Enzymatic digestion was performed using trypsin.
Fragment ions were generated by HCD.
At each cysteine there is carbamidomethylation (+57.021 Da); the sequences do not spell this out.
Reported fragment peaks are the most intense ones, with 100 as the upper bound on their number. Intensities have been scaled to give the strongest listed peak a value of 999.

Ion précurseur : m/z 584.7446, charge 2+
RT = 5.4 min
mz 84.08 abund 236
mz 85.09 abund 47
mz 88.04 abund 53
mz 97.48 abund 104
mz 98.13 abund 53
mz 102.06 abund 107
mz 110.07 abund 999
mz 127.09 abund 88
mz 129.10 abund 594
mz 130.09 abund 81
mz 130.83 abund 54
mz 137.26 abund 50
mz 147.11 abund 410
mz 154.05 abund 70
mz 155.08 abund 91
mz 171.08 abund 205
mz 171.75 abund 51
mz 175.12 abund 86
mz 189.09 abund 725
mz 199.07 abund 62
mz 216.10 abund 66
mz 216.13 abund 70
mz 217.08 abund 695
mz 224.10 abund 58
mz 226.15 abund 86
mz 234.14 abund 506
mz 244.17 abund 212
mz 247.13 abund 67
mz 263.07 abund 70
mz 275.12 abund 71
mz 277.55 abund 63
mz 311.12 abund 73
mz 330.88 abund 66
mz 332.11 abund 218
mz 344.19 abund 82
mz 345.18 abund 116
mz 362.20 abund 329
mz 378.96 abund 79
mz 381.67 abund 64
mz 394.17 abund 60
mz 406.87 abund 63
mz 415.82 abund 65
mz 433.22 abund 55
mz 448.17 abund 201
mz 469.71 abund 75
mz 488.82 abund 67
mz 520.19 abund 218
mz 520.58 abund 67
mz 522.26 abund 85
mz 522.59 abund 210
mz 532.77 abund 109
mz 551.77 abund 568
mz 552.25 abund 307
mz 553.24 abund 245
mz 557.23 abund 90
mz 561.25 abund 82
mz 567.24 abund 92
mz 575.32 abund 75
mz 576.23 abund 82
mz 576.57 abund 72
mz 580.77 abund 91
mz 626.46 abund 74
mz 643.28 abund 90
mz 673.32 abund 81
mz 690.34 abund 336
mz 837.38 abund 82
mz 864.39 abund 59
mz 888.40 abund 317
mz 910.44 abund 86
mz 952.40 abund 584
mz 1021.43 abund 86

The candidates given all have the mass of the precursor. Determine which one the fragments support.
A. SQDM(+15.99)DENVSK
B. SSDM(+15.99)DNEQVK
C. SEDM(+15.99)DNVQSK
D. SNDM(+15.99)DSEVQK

Answer: C, SEDM(+15.99)DNVQSK. Number of matched b and y ions: 3 for A, 1 for B, 9 for C and 1 for D.

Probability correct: 0.99
Matched peaks:
84.08	immonium K-NH3
85.09	immonium K-NH3 isotope
88.04	immonium D
102.06	immonium E
129.10	y1-H2O
130.09	y1-NH3
147.11	y1
189.09	a2
199.07	b2-H2O
216.13	y2-H2O
217.08	b2
234.14	y2
332.11	b3
344.19	y3-H2O
345.18	y3-NH3
362.20	y3
575.32	y5
576.23	precursor-NH3++
673.32	y6-NH3
690.34	y6
837.38	y7
952.40	y8